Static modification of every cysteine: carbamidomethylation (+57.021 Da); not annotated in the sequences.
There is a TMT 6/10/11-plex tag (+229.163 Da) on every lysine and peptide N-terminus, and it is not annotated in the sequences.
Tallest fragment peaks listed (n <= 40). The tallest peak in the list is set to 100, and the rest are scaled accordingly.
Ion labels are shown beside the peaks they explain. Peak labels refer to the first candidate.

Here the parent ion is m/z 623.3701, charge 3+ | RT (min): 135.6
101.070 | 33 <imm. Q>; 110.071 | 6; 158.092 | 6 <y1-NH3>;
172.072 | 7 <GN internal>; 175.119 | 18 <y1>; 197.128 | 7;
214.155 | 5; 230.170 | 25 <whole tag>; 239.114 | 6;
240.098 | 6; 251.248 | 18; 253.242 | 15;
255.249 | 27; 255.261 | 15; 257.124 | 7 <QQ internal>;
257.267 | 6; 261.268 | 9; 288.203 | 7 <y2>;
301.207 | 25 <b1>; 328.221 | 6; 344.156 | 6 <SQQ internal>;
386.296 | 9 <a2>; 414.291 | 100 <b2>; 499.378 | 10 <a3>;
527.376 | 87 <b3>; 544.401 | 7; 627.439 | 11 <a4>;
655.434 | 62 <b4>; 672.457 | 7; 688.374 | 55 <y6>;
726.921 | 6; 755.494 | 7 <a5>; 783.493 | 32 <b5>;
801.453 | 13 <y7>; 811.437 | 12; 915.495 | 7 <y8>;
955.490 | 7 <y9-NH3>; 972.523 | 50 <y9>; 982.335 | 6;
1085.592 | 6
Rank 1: ALIQQLGNLGSQQIR [99%]
Elemental formula: C78[13C]4H143N24[15N]O24 | Error: +2.3 ppm | Intensity explained: 77% | Measured neutral mass: 1867.088 Da

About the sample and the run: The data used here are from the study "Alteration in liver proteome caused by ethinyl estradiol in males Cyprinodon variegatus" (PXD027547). Species of origin: Cyprinodon variegatus. The study asks how the synthetic estrogen ethinyl estradiol changes the liver proteome of adult male sheepshead minnow. Fish were exposed to 100 ng/L ethinyl estradiol or a DMSO solvent control for 7 days. Five pools per treatment, each of three fish, were labelled in one TMT10-plex set and split into 8 fractions. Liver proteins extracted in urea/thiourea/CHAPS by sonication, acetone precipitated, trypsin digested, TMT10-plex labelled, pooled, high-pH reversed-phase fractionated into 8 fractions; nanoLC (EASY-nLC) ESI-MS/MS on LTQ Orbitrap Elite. Experimental condition: run type: fraction series; material: liver; sex: male; TMT mix: 5 ethinyl estradiol 100 ng/L pools and 5 solvent control (DMSO) pools; time: 7 days exposure. Proteins were digested with trypsin. Measured on LTQ Orbitrap Elite.